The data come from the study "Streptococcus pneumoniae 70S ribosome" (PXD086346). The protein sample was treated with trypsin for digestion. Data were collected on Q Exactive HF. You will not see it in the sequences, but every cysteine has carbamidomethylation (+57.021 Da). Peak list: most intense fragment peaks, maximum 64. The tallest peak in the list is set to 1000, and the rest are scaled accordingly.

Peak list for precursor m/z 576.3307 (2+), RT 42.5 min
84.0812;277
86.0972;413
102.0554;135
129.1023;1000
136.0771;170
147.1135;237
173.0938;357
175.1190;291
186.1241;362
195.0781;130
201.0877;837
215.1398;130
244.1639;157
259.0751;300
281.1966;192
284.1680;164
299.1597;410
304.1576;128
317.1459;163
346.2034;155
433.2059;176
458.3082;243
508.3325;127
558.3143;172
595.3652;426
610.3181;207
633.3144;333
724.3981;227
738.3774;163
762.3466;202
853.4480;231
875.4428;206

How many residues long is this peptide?
It has 10 residues.

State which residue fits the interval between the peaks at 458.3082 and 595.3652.
The gap amounts to 137.0570; the matching residue is histidine (H) at residue mass 137.0589.

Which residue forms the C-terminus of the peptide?
Arginine [R].

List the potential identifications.
GKLEEHGLLR
Est. probability: 0.99

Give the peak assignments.
y5 595.3652 | imm. L/I 86.0972 | b2 186.1241 | y1 175.1190 | imm. K-17 84.0812 | y4 458.3082 | y7 853.4480 | y6 724.3981 | b3-18 281.1966 | imm. E 102.0554

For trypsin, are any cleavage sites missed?
Missed cleavages: 1; C-terminal to K2.

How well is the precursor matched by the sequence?
m/z (calc) = 576.3302; error = +0.9 ppm.

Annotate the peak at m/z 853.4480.
The peak at m/z 853.4480 is assigned to y7, which represents the last 7 residues (EEHGLLR), charge 1+.

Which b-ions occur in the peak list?
b2.